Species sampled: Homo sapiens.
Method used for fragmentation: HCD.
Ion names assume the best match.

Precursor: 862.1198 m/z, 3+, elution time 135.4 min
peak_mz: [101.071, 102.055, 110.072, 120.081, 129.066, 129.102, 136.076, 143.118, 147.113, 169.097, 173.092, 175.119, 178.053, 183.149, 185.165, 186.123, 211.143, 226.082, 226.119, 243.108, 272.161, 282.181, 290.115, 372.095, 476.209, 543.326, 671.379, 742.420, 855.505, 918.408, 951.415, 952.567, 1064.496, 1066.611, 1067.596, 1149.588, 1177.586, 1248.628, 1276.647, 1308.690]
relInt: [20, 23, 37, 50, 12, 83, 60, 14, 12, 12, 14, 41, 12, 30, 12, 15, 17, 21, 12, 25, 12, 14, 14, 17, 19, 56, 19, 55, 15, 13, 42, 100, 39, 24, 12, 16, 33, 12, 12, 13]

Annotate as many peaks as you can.
952.567 y9 | 136.076 imm Y | 543.326 y5 | 742.420 y7 | 951.415 b8 | 175.119 y1 | 1064.496 b9 | 1177.586 b10 | 183.149 PI-CO internal | 243.108 NQ internal | 1066.611 y10 | 102.055 imm E | 101.071 imm Q | 476.209 b8(2+) | 671.379 y6 | 211.143 PI internal | 1149.588 a10 | 855.505 y8 | 282.181 PIA internal | 1308.690 y12 | 1276.647 b11 | 226.119 QP internal | 272.161 LAS internal

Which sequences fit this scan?
SGERTYQELLVNQNPIAQPLASR [0.99]

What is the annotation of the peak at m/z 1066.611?
m/z 1066.611 is labelled y10, which refers to the last 10 residues (NPIAQPLASR), charge 1+.

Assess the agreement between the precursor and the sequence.
The error is -1.1 ppm relative to the theoretical m/z of 862.1208.

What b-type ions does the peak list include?
b8, b9, b10 and b11.

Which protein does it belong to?
H/ACA ribonucleoprotein complex subunit 2 (NHP2, Q9NX24), residues 19 to 41.